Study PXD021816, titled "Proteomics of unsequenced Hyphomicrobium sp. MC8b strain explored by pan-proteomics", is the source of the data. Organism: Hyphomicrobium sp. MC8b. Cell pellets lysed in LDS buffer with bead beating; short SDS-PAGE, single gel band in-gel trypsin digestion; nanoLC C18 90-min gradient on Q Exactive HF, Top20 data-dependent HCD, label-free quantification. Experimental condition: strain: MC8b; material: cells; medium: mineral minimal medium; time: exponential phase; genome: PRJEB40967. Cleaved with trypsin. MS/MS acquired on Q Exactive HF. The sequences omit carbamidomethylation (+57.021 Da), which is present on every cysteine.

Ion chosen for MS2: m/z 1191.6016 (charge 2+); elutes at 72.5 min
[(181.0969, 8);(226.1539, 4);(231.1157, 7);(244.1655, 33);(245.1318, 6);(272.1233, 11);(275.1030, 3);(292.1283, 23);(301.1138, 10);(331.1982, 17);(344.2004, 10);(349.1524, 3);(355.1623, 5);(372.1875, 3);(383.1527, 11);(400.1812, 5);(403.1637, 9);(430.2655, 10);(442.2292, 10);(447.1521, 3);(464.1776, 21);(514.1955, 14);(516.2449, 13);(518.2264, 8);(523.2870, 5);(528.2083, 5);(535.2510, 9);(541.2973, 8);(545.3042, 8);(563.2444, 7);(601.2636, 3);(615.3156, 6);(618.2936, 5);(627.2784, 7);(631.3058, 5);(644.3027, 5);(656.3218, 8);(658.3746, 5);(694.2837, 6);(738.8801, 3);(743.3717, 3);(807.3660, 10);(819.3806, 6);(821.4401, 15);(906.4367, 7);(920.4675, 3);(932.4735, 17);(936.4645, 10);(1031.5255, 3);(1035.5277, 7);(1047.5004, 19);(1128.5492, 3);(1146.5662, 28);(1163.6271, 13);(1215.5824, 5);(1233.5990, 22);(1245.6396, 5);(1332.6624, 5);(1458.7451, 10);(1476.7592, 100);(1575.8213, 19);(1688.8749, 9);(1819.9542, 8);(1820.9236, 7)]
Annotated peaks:
| m/z | ion |
|---|---|
| 244.17 | y2 |
| 331.20 | y3 |
| 430.27 | y4 |
| 658.37 | y6 |
| 821.44 | y7 |
| 936.46 | y8 |
| 1035.53 | y9 |
| 1163.63 | y10 |
| 1476.76 | y13 |
| 738.88 | y13++ |
| 1575.82 | y14 |
| 1819.95 | y16 |
| 292.13 | b2 |
| 349.15 | b3 |
| 464.18 | b4 |
| 563.24 | b5 |
| 694.28 | b6 |
| 807.37 | b7 |
| 906.44 | b8 |
| 226.15 | y2-H2O |
| 1458.75 | y13-H2O |
| 275.10 | b2-NH3 |
| 447.15 | b4-NH3 |
| 535.25 | a5 |
| 231.12 | VM internal |
| 245.13 | ML internal |
| 272.12 | GDV internal |
| 301.11 | QGD internal |
| 344.20 | VML internal |
| 400.18 | QGDV internal |
| 403.16 | GDVM internal |
| 442.23 | PTDK internal |
| 541.30 | PTDKV internal |
| 656.32 | PTDKVD internal |
Proposed peptide: YQGDVMLVPTDKVDYIDVSPK, very strong
Formula: C107H168N24O35S
Mass error: +2.6 ppm
Bonds covered: 15 of 20